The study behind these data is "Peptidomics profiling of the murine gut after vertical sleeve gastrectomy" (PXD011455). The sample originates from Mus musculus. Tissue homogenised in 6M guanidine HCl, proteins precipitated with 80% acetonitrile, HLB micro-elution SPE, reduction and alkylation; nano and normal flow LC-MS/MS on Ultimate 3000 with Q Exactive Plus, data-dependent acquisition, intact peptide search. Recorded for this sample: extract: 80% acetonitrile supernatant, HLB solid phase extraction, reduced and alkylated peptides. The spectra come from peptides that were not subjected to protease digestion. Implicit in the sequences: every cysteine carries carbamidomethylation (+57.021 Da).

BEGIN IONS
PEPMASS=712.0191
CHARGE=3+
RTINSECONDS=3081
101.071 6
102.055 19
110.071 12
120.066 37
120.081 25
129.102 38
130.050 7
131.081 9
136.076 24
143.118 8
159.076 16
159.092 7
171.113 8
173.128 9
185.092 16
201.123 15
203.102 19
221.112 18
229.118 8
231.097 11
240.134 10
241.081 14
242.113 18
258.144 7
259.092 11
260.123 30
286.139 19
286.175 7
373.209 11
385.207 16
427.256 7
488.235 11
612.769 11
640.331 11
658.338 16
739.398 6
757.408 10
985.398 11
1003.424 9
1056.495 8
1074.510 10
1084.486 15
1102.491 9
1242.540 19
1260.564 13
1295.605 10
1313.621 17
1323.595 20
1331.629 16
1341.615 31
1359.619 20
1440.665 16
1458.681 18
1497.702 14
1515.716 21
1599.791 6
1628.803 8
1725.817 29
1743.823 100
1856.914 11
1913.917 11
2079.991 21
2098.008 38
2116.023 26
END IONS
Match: EEEDKKEDVGTVVGIDLGTT
Est. probability: 99%
Mods: none
Molecular formula: C89H148N22O38
Matched intensity: 67%
Protein match: Endoplasmic reticulum chaperone BiP (Hspa5, P20029)
Protein positions: 20-39
Precursor neutral mass: 2133.035 Da
Order not fixed by the main ion series: E3-D8, G10-T11
Annotated peaks: 102.055 = a1 | 120.066 = y1 | 131.081 = internal GT-CO | 143.118 = internal GI-CO | 159.076 = internal GT | 171.113 = internal GI | 173.128 = internal TV-CO | 201.123 = internal TV | 203.102 = y2-H2O | 221.112 = y2 | 229.118 = internal ID | 231.097 = a2 | 240.134 = internal KE-H2O | 241.081 = b2-H2O | 258.144 = internal KE | 259.092 = b2 | 260.123 = y3-H2O | 286.139 = internal GID | 373.209 = y4-H2O | 385.207 = internal VGID | 488.235 = y5-H2O | 658.338 = y7-H2O | 757.408 = y8-H2O | 985.398 = b8-H2O | 1003.424 = b8 | 1084.486 = b9-H2O | 1102.491 = b9 | 1242.540 = b11-H2O | 1260.564 = b11 | 1331.629 = a12 | 1341.615 = b12-H2O | 1359.619 = b12 | 1440.665 = b13-H2O | 1458.681 = b13 | 1497.702 = b14-H2O | 1515.716 = b14 | 1628.803 = b15 | 1725.817 = b16-H2O | 1743.823 = b16 | 1856.914 = b17 | 1913.917 = b18